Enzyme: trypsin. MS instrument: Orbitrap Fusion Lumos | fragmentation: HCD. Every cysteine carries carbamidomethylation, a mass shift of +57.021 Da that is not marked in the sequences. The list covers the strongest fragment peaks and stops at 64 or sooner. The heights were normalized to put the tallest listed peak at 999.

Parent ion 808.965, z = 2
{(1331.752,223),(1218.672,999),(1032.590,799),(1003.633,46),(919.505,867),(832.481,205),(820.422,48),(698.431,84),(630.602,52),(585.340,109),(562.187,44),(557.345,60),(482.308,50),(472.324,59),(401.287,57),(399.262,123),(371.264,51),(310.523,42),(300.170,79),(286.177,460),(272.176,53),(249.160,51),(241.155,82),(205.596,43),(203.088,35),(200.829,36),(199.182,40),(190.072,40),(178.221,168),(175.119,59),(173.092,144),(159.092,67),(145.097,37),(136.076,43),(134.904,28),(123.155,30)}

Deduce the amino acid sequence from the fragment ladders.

The precursor at m/z 808.965, charge 2+, has a neutral mass of 1615.915 Da.

Reading from the C-terminal end, the y series starts at water plus a proton (19.018):
y1 175.119: +156.101 = R
y3 401.287: +226.168 = a gap consistent with L/I + L/I
y4 472.324: +71.037 = A
y? 832.481: +360.157 = an unassigned stretch
y? 919.505: +87.024 = S
y? 1032.590: +113.085 = L/I
y? 1218.672: +186.082 = W
y? 1331.752: +113.080 = L/I
Step from the last y ion to MH+: 285.17 = an unassigned stretch

b ions: N-terminus first, starting mass one proton (1.007):
b2 173.092: +172.085 = possibly A + T
b3 286.177: +113.085 = L/I
b4 399.262: +113.085 = L/I
b5 585.340: +186.078 = W
b6 698.431: +113.091 = L/I

From these steps alone: <gap 172.085>LLWLS<gap 360.157>A<gap 226.168>R. Mass does not tell L from I, so L stands for either.

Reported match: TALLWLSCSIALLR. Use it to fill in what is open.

TA accounts for the 172.085 gap (calc. 172.085).
C[Carbamidomethyl]SI accounts for the 360.157 gap (calc. 360.147).
LL accounts for the 226.168 gap (calc. 226.168).
Calculated mass 1615.912 Da; observed 1615.915 Da.

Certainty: very high
What each peak is: 145.097 -> a2 | 159.092 -> Imm-W | 173.092 -> b2 | 175.119 -> y1 | 272.176 -> internal-LW-CO | 286.177 -> b3 | 300.170 -> internal-LW | 371.264 -> a4 | 399.262 -> b4 | 401.287 -> y3 | 472.324 -> y4 | 557.345 -> a5 | 585.340 -> b5 | 698.431 -> b6 | 832.481 -> y7 | 919.505 -> y8 | 1032.590 -> y9 | 1218.672 -> y10 | 1331.752 -> y11